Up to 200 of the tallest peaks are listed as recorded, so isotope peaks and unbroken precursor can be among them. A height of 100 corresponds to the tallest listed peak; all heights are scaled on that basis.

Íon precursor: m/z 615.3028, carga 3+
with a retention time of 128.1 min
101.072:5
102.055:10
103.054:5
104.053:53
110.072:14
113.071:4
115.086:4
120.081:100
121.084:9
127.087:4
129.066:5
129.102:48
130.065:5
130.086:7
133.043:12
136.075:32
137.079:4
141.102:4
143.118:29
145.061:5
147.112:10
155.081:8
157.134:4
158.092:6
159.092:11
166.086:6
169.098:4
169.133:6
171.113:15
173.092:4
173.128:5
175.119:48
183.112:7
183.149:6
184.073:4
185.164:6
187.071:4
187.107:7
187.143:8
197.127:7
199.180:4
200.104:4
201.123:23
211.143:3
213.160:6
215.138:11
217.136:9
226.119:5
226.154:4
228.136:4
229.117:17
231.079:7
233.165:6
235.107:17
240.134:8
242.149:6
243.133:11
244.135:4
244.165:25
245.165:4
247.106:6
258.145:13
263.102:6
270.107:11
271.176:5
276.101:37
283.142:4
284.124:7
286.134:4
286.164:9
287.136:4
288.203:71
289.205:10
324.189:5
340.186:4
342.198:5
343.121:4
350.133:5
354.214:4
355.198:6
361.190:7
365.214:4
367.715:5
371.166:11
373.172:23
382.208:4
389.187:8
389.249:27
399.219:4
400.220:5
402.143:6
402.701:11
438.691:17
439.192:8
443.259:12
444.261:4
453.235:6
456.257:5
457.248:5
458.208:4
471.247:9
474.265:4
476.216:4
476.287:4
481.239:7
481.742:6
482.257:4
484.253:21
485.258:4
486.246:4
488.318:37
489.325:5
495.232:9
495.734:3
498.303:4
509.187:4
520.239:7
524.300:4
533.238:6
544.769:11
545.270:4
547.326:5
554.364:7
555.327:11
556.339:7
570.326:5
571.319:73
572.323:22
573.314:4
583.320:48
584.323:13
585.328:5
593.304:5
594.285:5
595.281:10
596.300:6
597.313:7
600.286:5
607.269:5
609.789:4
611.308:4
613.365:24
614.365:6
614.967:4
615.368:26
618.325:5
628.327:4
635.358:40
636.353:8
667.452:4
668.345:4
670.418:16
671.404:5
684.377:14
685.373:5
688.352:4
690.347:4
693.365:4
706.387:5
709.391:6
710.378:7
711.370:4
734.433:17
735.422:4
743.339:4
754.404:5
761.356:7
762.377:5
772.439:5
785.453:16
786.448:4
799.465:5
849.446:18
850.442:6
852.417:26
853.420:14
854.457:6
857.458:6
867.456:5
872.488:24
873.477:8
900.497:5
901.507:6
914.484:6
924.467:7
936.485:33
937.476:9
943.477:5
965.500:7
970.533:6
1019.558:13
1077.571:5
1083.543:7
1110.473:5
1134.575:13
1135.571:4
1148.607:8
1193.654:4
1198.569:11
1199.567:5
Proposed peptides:
- SGMISGLDFSDVM[Oxidation]VTIR (firm)
Theoretical neutral mass: 1842.8856 Da | Intensity explained: 35% | Backbone bonds with an ion: 15 of 16 | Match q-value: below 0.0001 | Protein match: Electrogenic aspartate/glutamate antiporter SLC25A12, mitochondrial (Slc25a12, Q8BH59) | Protein's organism: Mus musculus | Neutral mass: 1842.887 Da | Order taken from the database: S1-G2
Fragment matches: 104.053 M immonium; 120.081 F immonium; 121.084 F immonium M+1; 145.061 b2+; 158.092 y1-NH3+; 175.119 y1+; 240.134 int(ISG-H2O); 258.145 int(ISG); 271.176 y2-NH3+; 276.101 b3+; 288.203 y2+; 289.205 y2+ M+1; 350.133 int(DFS); 361.190 a4+; 367.715 y6++; 373.172 int(SGLD); 389.187 b4+; 389.249 y3+; 458.208 b5-H2O+; 476.216 b5+; 488.318 y4+; 489.325 y4+ M+1; 533.238 b6+; 618.325 y5-NH3+; 635.358 y5+; 734.433 y6+; 743.339 b8-H2O+; 761.356 b8+; 785.453 y7-CH4SO+; 849.446 y7+; 850.442 y7+ M+1; 872.488 y8-CH4SO+; 936.485 y8+; 1083.543 y9+; 1110.473 b11+; 1134.575 y10-CH4SO+; 1135.571 y10-CH4SO+ M+1; 1198.569 y10+; 1199.567 y10+ M+1

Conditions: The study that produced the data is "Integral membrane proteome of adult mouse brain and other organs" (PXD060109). The biological source of the sample is Mus musculus. Conditions of this sample: genotype: wild type; material: skeletal muscle; extract: integral membrane fraction (carbonate-extracted); time: adult. Digestion: trypsin.